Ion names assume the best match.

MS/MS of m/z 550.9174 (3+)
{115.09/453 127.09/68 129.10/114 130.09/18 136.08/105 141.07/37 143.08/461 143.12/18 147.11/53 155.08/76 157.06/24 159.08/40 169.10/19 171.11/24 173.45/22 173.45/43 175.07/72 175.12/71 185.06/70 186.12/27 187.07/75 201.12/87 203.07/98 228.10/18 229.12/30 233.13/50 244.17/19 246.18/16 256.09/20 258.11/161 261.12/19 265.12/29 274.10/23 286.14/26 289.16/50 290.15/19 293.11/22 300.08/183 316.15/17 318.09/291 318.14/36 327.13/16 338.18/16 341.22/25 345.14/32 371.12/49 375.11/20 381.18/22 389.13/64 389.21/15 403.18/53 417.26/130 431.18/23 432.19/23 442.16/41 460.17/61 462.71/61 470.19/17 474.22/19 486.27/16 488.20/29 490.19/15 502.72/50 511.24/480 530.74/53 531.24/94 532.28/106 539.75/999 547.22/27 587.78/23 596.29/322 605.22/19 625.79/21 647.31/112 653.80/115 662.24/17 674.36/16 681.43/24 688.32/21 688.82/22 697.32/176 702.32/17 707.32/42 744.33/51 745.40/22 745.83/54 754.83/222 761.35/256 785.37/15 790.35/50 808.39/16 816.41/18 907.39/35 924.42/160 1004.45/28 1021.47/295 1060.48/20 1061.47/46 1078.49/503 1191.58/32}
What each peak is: 175.12: y1 | 289.16: y2 | 417.26: y3 | 532.28: y4 | 647.31: y5 | 761.35: y6 | 381.18: y6²⁺ | 924.42: y7 | 462.71: y7²⁺ | 1021.47: y8 | 511.24: y8²⁺ | 1078.49: y9 | 539.75: y9²⁺ | 1191.58: y10 | 596.29: y10²⁺ | 653.80: y11²⁺ | 697.32: y12²⁺ | 754.83: y13²⁺ | 790.35: y14²⁺ | 143.08: b2 | 258.11: b3 | 345.14: b4 | 460.17: b5 | 744.33: y6-NH3 | 907.39: y7-NH3 | 502.72: y8-NH3²⁺ | 1060.48: y9-H2O | 1061.47: y9-NH3 | 530.74: y9-H2O²⁺ | 531.24: y9-NH3²⁺ | 587.78: y10-NH3²⁺ | 688.32: y12-H2O²⁺ | 745.83: y13-H2O²⁺ | 327.13: b4-H2O | 442.16: b5-H2O | 115.09: a2 | 127.09: GP-CO internal | 143.12: IG-CO internal | 155.08: GP internal | 159.08: AD-CO internal | 171.11: IG internal | 175.07: DS-CO internal | 185.06: DS-H2O internal | 187.07: AD internal | 201.12: DI-CO internal | 203.07: DS internal | 229.12: DI internal | 233.13: PY-CO internal | 256.09: ADS-H2O internal | 261.12: PY internal | 274.10: ADS internal | 286.14: DIG internal | 300.08: DSD-H2O internal | 316.15: SDI internal | 318.09: DSD internal | 318.14: GPY internal | 389.13: ADSD internal | 431.18: DSDI internal | 432.19: GPYN internal | 490.19: PYND internal | 605.22: PYNDD internal | 136.08: imm. Y | 688.82: y12-H2O²⁺+i
Candidates, best first:
1. AADSDIGPYNDDKNR - 99%
Error: +1.3 ppm | Backbone bonds with an ion: 14 of 14 | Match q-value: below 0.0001 | Protein match: Cytochrome c family protein (SMUL_0337, A0AA86AJD6) | Location: 301-315 | Species: Sulfurospirillum multivorans | Neutral mass: 1649.730 Da | Residues whose order the peaks leave open: none

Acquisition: Organisms in this study: Sulfurospirillum multivorans and Sulfurospirillum cavolei NBRC 109482. Sample conditions: material: cells; extract: crude extract, short SDS gel cleanup. Proteolysis: trypsin. Instrument = Orbitrap Fusion; fragmentation = HCD.